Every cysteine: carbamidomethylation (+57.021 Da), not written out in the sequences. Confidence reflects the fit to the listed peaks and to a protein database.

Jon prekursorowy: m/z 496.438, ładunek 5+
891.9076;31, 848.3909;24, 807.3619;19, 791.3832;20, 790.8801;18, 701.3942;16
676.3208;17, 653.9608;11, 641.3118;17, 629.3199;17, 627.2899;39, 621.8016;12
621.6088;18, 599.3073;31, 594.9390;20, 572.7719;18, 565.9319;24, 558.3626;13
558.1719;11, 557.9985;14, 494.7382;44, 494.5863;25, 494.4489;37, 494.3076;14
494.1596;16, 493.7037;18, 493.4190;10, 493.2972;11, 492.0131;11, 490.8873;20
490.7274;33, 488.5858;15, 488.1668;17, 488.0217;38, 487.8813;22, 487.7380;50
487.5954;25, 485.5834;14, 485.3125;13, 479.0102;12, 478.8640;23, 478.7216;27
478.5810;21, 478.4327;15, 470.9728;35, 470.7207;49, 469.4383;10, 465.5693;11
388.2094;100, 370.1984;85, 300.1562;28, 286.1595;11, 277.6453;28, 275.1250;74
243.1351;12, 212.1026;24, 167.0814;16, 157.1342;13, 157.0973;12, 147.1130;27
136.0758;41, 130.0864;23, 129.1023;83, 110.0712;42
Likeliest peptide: HHIPNPSN(deam)GELHSQYHGYYVK (prob. 0.98)
Theoretical neutral mass: 2477.1513 Da; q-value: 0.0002; Neutral mass: 2477.154 Da; Order taken from the database: G9-E10, S13-V20
Annotated peaks:
891.9076;31 [y15^2], 848.3909;24 [y14^2], 807.3619;19 [unassigned], 791.3832;20 [y13^2 13C], 790.8801;18 [y13^2], 701.3942;16 [unassigned]
676.3208;17 [unassigned], 653.9608;11 [unassigned], 641.3118;17 [y10^2], 629.3199;17 [unassigned], 627.2899;39 [y16^3], 621.8016;12 [unassigned]
621.6088;18 [unassigned], 599.3073;31 [b5], 594.9390;20 [y15^3], 572.7719;18 [y9^2], 565.9319;24 [y14^3], 558.3626;13 [unassigned]
558.1719;11 [unassigned], 557.9985;14 [unassigned], 494.7382;44 [unassigned], 494.5863;25 [unassigned], 494.4489;37 [unassigned], 494.3076;14 [unassigned]
494.1596;16 [unassigned], 493.7037;18 [unassigned], 493.4190;10 [unassigned], 493.2972;11 [unassigned], 492.0131;11 [unassigned], 490.8873;20 [unassigned]
490.7274;33 [unassigned], 488.5858;15 [unassigned], 488.1668;17 [unassigned], 488.0217;38 [unassigned], 487.8813;22 [unassigned], 487.7380;50 [unassigned]
487.5954;25 [unassigned], 485.5834;14 [unassigned], 485.3125;13 [unassigned], 479.0102;12 [unassigned], 478.8640;23 [unassigned], 478.7216;27 [unassigned]
478.5810;21 [unassigned], 478.4327;15 [unassigned], 470.9728;35 [unassigned], 470.7207;49 [unassigned], 469.4383;10 [unassigned], 465.5693;11 [y11^3]
388.2094;100 [b3], 370.1984;85 [b3-H2O], 300.1562;28 [b5^2], 286.1595;11 [unassigned], 277.6453;28 [unassigned], 275.1250;74 [b2]
243.1351;12 [b4^2], 212.1026;24 [int(PN)], 167.0814;16 [unassigned], 157.1342;13 [unassigned], 157.0973;12 [unassigned], 147.1130;27 [y1]
136.0758;41 [imm(Y)], 130.0864;23 [y1-NH3], 129.1023;83 [y1-H2O], 110.0712;42 [imm(H)]

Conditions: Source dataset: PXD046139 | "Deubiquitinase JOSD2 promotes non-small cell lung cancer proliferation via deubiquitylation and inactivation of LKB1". Sample from Homo sapiens. The sample: material: cell lysate affinity pull-down. The proteins underwent trypsin digestion. Acquisition: HCD on Q Exactive Plus.